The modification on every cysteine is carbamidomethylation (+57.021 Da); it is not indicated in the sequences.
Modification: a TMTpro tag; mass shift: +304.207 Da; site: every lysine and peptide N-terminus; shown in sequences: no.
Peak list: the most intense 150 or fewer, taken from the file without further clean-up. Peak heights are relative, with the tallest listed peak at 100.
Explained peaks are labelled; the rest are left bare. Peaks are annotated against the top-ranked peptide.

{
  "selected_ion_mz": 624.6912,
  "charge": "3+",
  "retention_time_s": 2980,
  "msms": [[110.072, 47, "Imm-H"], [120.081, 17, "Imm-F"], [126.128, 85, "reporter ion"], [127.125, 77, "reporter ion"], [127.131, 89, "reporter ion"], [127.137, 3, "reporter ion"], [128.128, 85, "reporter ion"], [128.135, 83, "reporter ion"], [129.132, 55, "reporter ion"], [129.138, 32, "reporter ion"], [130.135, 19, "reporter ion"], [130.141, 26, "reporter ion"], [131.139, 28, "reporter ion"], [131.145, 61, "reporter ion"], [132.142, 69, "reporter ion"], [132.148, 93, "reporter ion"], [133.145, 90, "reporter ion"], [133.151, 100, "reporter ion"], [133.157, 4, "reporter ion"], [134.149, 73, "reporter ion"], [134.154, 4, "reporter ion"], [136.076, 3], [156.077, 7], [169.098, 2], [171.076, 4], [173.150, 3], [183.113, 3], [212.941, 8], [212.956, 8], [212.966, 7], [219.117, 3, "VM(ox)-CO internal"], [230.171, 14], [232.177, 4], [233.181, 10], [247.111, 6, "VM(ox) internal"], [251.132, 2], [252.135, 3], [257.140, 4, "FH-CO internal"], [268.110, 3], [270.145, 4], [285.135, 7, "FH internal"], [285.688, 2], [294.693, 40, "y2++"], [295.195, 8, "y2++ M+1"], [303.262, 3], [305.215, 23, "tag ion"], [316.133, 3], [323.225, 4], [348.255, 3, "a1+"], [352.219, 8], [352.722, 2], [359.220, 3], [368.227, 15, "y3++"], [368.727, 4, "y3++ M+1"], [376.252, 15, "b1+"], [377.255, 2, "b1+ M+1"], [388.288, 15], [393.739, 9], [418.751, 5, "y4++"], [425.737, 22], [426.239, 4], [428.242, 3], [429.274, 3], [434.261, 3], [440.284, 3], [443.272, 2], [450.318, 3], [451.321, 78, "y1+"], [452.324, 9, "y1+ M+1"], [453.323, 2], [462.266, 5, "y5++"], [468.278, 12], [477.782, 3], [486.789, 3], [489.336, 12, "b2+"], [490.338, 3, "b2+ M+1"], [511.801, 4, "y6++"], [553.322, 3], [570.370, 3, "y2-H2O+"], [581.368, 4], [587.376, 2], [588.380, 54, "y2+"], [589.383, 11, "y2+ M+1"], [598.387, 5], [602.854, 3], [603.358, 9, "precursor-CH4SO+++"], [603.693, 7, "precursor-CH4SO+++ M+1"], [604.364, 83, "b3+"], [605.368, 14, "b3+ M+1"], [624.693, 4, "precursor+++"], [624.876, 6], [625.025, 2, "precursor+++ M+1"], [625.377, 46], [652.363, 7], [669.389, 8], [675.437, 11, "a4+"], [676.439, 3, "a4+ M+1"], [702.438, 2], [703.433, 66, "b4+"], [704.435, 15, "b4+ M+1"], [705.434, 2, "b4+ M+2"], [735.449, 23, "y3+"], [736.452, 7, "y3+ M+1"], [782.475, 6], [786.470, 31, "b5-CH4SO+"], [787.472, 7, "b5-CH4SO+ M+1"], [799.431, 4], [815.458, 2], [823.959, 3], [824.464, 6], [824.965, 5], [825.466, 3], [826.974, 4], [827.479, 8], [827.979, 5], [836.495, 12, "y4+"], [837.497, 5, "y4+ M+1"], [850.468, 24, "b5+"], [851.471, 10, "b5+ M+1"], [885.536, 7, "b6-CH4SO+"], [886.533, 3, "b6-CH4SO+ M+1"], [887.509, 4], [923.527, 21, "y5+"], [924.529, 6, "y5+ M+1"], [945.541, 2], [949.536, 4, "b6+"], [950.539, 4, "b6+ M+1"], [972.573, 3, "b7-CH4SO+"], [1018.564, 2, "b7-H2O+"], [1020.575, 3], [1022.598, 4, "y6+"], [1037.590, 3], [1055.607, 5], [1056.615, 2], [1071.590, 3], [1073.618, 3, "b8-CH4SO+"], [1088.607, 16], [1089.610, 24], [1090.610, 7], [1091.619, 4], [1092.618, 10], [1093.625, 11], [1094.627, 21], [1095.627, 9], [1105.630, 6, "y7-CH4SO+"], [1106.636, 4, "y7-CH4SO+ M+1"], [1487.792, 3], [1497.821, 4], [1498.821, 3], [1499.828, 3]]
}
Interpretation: ALDVM(ox)VSTFHK
Match confidence: 99%
Modifications: oxidation on M5
Molecular formula: C72[13C]14H140N16[15N]4O23S
Calculated monoisotopic mass: 1871.0472 Da
Cleavages seen: 10 of 10
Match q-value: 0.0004
Species: Homo sapiens
Precursor neutral mass: 1871.052 Da

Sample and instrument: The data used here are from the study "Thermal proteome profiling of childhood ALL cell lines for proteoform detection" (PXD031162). Taxon: Homo sapiens. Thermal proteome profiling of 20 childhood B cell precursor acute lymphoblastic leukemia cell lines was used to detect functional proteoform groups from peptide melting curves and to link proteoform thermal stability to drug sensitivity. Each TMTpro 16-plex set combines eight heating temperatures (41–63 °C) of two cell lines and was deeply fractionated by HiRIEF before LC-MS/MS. Sample conditions: material: cells; health: childhood B cell precursor acute lymphoblastic leukemia; extract: soluble protein after heat treatment; fraction: 55. Enzyme: trypsin. The instrument was Q Exactive HF, and the fragmentation method was HCD.